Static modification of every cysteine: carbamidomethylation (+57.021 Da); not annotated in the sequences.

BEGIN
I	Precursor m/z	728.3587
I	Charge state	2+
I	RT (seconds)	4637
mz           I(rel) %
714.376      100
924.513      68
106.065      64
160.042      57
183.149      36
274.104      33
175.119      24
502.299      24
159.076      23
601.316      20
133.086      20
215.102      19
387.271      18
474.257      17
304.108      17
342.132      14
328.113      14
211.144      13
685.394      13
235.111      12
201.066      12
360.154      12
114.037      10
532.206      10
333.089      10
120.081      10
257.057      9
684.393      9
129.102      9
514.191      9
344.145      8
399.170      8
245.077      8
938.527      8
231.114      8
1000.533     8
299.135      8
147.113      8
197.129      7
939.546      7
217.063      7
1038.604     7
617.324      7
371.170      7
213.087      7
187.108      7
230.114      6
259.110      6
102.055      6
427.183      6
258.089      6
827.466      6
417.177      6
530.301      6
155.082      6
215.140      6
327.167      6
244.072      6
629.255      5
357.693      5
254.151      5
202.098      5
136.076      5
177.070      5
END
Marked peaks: y(1) +R (175.12), y(3) +VL (387.27), y(4) +D (502.30), y(5) +D (617.32), y(6) +P (714.38), y(6)^2 (357.69), y(7) +L (827.47), y(8) +P (924.51), b(2) +(-17.03)-QF (259.11), b(3) +T (360.15), b(4) +G (417.18), b(5) +D (532.21), b(6) +P (629.26), b(4)-H2O (399.17), b(5)-H2O (514.19), a(2) (231.11), int(TGD) (274.10), int(PDD) (328.11), int(PDDV) (427.18), immonium F (120.08)
Best hit: (-17.03)-QFTGDPLPDDVLR
Assignment confidence: 99%
Chemical formula: C65H98N16O22
Calculated mass: 1454.7042 Da
Precursor mass error: -0.9 ppm
Intensity explained: 41%
Bond coverage: 10 of 12
Taxon: Mycolicibacterium smegmatis
Measured neutral mass: 1454.703 Da
Residues the ladder does not order: Q1-F2, V11-L12

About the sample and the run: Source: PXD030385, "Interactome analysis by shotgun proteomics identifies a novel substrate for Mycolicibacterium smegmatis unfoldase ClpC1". Sample origin: Mycolicibacterium smegmatis MC2 155. Conditions of this sample: strain: MC2155; treatment: anti-FLAG co-immunoprecipitation. Proteins were cut into peptides with trypsin. The experiment used Q Exactive as its mass spectrometer.